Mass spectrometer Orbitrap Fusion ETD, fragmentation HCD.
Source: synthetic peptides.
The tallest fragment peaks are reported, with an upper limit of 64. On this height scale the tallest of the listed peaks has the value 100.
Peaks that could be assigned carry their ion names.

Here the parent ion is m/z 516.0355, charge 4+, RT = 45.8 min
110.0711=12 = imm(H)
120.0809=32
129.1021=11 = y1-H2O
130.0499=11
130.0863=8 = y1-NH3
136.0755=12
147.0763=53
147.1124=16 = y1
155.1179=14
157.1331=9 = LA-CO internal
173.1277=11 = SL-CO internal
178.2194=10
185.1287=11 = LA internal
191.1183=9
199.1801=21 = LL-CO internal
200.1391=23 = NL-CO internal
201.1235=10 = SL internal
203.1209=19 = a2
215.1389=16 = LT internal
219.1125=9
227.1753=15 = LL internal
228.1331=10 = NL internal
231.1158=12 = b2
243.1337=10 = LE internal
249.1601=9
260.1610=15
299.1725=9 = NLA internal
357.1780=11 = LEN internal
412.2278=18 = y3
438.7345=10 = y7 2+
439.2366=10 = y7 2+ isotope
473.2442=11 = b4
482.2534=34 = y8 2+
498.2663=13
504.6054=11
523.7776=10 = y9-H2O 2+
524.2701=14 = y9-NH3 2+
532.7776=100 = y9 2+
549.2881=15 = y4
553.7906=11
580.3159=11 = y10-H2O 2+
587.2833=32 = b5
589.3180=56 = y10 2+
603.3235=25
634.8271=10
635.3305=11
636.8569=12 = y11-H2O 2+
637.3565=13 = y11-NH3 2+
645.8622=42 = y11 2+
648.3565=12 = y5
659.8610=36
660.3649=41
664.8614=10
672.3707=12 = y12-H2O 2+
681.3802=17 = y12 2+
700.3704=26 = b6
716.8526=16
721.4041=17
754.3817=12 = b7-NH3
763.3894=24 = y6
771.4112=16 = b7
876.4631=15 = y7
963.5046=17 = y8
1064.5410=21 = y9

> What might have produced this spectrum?
VMLENLALLTSLDVHHQK 0.99

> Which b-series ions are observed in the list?
b2, b4, b5, b6 and b7.

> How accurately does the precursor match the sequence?
Referenced to the computed m/z of 516.0345, the error is +2.0 ppm.

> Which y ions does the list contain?
y1, y3, y4, y5, y6, y7, y8, y9, y10, y11 and y12.

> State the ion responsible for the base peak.
Identity of m/z 532.7776: y9 2+ - the last 9 residues (TSLDVHHQK), charge 2+.